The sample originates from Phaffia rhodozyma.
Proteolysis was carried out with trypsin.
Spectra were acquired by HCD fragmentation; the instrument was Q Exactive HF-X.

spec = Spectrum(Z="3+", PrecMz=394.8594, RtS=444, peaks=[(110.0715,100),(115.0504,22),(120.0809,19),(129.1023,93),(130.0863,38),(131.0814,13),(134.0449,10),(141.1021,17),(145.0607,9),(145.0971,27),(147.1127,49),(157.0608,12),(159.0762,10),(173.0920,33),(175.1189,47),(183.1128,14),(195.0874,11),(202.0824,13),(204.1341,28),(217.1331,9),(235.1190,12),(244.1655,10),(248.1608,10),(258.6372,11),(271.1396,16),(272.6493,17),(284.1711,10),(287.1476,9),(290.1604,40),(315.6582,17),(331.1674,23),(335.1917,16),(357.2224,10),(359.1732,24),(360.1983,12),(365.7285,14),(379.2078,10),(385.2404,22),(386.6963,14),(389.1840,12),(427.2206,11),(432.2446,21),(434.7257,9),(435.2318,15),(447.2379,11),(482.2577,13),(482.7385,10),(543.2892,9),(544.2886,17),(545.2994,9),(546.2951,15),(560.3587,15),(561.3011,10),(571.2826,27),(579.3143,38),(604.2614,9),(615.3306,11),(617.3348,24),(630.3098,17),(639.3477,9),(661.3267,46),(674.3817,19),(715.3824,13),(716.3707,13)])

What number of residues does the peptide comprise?
It contains 10 residues.

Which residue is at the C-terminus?
Residue: lysine (K).

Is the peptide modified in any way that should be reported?
No.

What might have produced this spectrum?
SNQHHPFSTK, probability 99%

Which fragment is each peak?
110.07	imm H
120.08	imm F
129.10	y1-H2O+
130.09	y1-NH3+
147.11	y1+
202.08	b2+
248.16	y2+
290.16	y5++
335.19	y3+
389.18	precursor-NH3+++
427.22	y7++
482.26	y4+
482.74	y8-NH3++
561.30	y5-H2O+
579.31	y5+
604.26	b5+
716.37	y6+

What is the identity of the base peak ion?
The ion imm H gives the peak at m/z 110.0715; it corresponds to the immonium ion of histidine.

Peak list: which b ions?
b2 and b5.

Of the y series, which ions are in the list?
y1, y2, y3, y4, y5, y6 and y7.